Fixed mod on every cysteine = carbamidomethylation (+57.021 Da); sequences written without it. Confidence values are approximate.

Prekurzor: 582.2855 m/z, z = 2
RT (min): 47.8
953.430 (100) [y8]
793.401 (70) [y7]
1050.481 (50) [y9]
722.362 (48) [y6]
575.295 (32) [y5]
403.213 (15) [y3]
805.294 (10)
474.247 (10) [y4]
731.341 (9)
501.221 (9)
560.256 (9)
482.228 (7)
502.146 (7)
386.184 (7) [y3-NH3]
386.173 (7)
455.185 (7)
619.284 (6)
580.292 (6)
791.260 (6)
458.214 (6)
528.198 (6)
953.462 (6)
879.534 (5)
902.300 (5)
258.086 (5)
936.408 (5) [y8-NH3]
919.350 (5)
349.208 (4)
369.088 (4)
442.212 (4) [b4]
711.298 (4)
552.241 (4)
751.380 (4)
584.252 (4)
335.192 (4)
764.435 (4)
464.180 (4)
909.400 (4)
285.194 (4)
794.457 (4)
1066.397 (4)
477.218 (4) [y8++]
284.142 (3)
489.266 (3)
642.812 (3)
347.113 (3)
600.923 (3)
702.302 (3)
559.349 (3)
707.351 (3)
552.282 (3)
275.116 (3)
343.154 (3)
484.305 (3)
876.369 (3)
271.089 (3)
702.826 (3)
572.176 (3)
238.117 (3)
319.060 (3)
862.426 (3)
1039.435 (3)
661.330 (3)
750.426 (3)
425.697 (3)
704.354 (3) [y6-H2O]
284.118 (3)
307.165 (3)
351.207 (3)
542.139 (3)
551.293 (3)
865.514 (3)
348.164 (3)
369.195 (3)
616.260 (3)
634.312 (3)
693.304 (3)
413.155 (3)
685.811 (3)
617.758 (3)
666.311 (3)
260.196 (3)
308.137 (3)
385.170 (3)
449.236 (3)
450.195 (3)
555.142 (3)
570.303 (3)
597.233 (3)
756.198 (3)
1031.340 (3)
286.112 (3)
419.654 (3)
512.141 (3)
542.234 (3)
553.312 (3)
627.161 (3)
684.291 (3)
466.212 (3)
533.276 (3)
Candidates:
1. IPCAFTAPMR 0.99
Calculated mass: 1162.5627 Da
Intensity explained: 51%
Cleavages seen: 7 of 9
Observed mass: 1162.556 Da
Order taken from the database: P8-R10

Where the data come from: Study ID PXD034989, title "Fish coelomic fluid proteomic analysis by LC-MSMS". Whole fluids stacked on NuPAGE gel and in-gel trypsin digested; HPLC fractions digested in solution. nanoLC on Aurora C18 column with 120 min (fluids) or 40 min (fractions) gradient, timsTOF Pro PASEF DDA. Proteolysis: trypsin. Spectra were acquired on timsTOF Pro.